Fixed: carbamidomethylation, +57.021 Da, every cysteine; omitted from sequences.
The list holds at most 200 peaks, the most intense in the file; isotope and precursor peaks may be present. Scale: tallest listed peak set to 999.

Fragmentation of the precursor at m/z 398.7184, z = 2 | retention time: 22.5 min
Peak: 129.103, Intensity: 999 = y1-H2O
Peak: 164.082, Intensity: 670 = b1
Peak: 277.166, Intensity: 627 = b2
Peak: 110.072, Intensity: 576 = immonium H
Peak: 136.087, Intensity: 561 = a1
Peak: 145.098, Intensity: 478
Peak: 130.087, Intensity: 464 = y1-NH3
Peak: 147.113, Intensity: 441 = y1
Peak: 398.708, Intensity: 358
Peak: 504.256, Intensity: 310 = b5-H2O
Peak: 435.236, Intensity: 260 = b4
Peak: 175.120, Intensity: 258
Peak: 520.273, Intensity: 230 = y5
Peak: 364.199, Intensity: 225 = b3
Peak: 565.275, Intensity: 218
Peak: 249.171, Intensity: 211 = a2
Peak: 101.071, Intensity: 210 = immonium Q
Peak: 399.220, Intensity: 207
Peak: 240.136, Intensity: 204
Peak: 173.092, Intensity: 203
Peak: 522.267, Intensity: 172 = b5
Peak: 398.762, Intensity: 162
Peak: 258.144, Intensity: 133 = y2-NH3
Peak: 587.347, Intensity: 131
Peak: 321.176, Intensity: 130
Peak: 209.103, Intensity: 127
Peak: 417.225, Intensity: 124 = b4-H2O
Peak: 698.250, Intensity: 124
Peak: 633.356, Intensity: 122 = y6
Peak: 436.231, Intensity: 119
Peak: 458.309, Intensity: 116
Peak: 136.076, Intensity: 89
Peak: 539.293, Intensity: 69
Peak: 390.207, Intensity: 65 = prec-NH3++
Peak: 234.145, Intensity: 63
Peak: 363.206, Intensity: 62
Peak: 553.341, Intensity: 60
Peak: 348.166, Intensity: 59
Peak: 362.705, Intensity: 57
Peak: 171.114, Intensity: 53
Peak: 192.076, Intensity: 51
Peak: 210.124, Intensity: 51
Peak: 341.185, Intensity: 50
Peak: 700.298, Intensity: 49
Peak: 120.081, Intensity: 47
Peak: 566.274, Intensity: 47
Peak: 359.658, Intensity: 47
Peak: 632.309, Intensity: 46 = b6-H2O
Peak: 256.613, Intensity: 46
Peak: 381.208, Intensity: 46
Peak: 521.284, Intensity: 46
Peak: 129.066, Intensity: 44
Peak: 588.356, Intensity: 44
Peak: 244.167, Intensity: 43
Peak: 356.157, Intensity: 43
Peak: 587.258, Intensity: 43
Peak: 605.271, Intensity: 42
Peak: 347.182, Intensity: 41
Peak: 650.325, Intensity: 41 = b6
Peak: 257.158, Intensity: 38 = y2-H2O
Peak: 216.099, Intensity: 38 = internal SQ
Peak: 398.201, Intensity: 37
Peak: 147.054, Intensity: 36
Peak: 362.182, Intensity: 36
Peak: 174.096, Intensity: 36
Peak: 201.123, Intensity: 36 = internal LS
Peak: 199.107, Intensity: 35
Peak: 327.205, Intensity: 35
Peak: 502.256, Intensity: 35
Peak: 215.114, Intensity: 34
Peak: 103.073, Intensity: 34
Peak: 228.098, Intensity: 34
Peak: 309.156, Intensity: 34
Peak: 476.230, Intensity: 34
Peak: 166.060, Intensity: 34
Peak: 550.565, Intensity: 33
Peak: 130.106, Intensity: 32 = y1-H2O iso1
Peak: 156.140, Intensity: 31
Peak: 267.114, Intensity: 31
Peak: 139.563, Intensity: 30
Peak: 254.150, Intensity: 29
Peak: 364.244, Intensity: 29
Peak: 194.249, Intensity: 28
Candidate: [+26.0157]-HLSASQK
Confidence: more likely than not
Not ruled out: nothing close

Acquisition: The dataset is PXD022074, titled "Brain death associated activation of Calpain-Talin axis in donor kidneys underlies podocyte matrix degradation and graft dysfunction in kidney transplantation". Organism(s): Homo sapiens. Recorded for this sample: run type: fraction series; material: kidney cortex biopsy, pooled; fraction: gel slice 22. Digestion of the proteins employed trypsin. Spectra from Q Exactive HF.